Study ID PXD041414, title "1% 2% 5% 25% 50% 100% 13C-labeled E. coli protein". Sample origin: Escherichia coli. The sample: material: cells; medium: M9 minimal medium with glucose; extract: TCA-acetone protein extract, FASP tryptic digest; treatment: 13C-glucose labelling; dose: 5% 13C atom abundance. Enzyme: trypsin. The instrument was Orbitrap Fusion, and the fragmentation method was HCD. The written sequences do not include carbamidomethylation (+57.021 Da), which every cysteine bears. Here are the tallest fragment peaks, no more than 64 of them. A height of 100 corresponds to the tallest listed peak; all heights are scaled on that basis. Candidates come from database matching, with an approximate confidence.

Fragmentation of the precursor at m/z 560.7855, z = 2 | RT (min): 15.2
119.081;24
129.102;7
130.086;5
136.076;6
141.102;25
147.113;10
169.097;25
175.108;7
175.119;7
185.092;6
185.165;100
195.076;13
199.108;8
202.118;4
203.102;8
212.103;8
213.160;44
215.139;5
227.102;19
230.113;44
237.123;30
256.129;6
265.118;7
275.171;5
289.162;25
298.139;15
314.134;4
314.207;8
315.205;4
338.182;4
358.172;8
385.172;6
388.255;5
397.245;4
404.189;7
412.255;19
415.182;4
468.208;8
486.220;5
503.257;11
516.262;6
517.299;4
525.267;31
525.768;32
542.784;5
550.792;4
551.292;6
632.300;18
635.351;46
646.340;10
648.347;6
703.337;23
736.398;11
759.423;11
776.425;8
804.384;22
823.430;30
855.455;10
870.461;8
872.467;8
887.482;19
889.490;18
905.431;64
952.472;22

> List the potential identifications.
APESTPTVYR
Estimated probability: 99%
Competing matches: n/a

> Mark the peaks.
immonium Y 136.076, a2 141.102, b2 169.097, y1 175.119, b3 298.139, internal PES 314.134, y2 338.182, b4 385.172, internal PEST 415.182, b5-H2O 468.208, b5 486.220, y9-H2O^2 516.262, y9^2 525.267, y9^2+i 525.768, y5 635.351, y6 736.398, y7 823.430, y8 952.472

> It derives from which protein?
Thymidine phosphorylase (deoA, Q8XB35), residues 427 to 436.